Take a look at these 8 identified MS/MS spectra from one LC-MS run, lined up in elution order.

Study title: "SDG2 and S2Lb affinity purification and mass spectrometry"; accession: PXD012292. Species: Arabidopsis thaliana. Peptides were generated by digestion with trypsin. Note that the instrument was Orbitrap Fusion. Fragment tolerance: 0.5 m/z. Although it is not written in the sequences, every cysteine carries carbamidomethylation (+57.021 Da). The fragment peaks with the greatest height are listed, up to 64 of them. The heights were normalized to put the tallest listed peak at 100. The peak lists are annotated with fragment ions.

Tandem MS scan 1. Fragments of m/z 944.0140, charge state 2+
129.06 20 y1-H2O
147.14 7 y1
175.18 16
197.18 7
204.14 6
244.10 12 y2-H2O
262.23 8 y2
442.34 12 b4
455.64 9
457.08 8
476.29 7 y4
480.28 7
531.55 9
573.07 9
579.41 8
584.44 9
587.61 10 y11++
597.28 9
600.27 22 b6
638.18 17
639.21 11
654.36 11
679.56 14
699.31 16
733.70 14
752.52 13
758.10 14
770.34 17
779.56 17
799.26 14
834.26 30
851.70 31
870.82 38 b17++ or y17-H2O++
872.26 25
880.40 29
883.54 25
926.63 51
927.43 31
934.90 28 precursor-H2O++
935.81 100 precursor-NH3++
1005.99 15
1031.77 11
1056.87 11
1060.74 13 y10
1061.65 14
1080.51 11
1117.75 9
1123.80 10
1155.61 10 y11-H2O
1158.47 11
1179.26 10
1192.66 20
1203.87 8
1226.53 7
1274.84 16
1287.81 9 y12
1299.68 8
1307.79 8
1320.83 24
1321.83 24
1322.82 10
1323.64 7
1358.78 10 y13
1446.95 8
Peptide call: KALESANLGGDKLNTIDK, probability 0.99
Modifications: none; Formula: C80H139N23O29; Matched intensity: 30%; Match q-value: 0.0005; Measured neutral mass: 1886.013 Da; Residues the ladder does not order: K1-E4, G9-N14, T15-I16

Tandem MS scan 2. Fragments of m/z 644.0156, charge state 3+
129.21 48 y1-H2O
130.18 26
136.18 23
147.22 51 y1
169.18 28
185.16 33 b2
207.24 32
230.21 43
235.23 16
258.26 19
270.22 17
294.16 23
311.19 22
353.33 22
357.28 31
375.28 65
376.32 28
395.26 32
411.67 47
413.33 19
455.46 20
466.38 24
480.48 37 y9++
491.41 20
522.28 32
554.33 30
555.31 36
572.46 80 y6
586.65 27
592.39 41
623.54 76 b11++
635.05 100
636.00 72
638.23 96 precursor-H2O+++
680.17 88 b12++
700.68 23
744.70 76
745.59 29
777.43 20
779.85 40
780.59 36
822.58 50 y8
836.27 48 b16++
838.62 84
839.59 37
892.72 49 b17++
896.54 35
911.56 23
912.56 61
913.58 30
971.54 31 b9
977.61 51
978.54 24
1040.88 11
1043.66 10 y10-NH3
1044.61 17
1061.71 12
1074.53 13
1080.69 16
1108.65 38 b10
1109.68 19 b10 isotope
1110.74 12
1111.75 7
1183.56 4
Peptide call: SPRPDVAFTHHLPASGLK, probability 0.90
Modifications: none; Formula: C87H136N26O24; Matched intensity: 33%; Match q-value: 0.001; Measured neutral mass: 1929.025 Da; Residues the ladder does not order: S1-P2, R3-T9, P13-G16

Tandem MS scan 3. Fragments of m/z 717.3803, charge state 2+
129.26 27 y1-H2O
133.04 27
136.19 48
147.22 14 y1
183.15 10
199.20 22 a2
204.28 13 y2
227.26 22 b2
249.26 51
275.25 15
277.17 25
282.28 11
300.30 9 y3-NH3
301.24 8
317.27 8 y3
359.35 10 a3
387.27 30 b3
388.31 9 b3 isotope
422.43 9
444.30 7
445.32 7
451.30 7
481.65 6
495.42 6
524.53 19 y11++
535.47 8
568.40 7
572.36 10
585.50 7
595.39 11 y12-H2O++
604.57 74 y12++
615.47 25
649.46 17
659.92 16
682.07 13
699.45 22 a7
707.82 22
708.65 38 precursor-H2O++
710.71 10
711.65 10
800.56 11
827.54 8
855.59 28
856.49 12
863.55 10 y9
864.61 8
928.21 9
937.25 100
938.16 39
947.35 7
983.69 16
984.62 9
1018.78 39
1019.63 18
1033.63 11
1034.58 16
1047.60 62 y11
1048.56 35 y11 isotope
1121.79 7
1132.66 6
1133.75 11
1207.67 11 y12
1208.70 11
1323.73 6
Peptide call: ILCPSGVM(ox)GSVIGK, probability 0.99
Modifications: oxidation on M8; Formula: C61H108N16O19S2; Matched intensity: 37%; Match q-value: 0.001; Measured neutral mass: 1432.746 Da; Residues the ladder does not order: P4-S5, G6-V11

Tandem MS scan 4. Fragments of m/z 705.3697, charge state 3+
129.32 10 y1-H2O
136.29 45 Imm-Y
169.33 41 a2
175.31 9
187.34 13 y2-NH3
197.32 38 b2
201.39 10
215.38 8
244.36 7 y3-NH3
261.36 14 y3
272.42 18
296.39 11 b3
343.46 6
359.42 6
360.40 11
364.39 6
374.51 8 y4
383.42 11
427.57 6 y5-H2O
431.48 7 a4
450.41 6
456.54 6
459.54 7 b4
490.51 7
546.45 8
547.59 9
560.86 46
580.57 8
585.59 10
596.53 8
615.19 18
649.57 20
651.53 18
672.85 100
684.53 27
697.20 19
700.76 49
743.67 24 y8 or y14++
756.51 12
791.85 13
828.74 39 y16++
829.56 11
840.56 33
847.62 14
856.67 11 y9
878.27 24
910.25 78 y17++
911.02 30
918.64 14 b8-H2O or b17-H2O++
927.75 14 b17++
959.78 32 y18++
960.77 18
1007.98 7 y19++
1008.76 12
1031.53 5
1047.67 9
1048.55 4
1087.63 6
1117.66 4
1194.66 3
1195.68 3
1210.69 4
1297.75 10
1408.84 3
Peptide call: VPVYGICM(ox)GHQLLGQALGGK, probability 0.90
Modifications: oxidation on M8; Formula: C93H152N26O26S2; Matched intensity: 39%; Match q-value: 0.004; Measured neutral mass: 2113.087 Da; Residues the ladder does not order: G5-Q11, L12-A16, G18-K20

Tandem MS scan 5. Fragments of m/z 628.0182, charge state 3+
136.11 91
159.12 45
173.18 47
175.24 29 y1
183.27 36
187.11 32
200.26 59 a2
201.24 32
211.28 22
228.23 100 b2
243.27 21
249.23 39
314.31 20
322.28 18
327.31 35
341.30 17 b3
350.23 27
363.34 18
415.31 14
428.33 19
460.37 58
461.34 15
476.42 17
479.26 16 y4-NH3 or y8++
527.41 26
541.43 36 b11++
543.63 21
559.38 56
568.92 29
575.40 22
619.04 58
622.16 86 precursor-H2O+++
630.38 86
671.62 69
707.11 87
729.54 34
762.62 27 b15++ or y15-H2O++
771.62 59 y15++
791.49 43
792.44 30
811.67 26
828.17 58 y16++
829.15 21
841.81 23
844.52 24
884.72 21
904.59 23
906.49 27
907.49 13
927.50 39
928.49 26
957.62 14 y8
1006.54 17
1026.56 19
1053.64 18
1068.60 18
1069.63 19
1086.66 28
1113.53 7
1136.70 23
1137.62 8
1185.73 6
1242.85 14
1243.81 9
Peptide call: LNLGAAINASRFASHALR, probability 0.99
Modifications: none; Formula: C82H136N28O23; Matched intensity: 24%; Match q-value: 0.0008; Measured neutral mass: 1881.033 Da; Residues the ladder does not order: L1-N2, G4-S10, F12-L17

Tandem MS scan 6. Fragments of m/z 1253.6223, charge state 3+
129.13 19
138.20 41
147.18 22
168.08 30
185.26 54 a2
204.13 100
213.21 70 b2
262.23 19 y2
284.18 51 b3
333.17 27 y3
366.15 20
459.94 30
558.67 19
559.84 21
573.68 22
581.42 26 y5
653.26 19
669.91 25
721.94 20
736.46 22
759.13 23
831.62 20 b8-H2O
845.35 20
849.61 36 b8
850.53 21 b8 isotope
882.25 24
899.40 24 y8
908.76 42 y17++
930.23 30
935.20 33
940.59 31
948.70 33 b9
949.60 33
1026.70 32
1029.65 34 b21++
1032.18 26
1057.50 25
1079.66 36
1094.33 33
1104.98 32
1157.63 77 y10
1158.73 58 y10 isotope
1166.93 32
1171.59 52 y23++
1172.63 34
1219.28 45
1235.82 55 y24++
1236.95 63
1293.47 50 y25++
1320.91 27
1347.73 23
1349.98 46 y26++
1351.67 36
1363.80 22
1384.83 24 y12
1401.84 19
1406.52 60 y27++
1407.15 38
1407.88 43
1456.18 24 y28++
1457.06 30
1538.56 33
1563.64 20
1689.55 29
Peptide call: IVAVTDSYVILDKPAGTTVGGTTDNIEESCATFASR, probability 0.90
Modifications: only the fixed ones; Formula: C161H260N42O59S; Matched intensity: 41%; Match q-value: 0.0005; Measured neutral mass: 3757.845 Da; Residues the ladder does not order: I1-V2, V4-Y8, P14-V19, T22-D24, N25-I26, S29-A31, T32-F33, S35-R36

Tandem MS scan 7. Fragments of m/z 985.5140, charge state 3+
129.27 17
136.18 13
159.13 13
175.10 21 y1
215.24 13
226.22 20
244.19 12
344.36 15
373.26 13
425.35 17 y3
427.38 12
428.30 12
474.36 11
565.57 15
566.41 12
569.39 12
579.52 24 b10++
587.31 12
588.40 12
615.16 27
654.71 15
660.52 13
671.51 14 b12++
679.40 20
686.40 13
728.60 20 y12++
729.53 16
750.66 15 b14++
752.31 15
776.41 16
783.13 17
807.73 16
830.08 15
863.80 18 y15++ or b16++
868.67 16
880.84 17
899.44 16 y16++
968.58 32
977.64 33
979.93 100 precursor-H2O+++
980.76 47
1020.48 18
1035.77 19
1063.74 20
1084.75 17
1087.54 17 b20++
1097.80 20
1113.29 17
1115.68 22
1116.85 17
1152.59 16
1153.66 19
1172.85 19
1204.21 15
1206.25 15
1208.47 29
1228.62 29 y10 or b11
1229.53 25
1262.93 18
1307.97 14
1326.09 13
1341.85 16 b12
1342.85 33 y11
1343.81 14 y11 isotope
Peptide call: ERVFQQALQGAIGTLNSCLSNELHLR, probability 0.90
Modifications: only the fixed ones; Formula: C126H208N40O40S; Matched intensity: 29%; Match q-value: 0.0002; Measured neutral mass: 2953.520 Da; Residues the ladder does not order: E1-G10, A11-I12, G13-T14, N16-S20, N21-L23, H24-L25

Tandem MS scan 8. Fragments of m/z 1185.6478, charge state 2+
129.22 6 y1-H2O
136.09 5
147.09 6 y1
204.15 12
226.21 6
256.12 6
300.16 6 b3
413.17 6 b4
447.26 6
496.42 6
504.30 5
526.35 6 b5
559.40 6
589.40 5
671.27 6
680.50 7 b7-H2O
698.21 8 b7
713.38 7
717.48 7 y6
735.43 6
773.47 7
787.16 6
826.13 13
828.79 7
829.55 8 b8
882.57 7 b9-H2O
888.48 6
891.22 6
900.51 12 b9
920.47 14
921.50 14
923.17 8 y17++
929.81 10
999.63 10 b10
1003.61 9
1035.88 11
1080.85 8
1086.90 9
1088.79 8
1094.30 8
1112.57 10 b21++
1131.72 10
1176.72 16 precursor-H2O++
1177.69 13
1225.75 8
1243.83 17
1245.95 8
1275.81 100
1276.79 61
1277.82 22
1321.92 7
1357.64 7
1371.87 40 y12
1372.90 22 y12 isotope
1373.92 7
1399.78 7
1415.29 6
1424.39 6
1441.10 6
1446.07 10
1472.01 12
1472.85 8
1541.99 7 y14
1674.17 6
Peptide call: AIDILTAMAVPVELTDRDSLVK, probability 0.90
Modifications: none; Formula: C104H180N26O34S; Matched intensity: 26%; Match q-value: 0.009; Measured neutral mass: 2369.281 Da; Residues the ladder does not order: A1-D3, T6-A7, P11-D16, R17-V21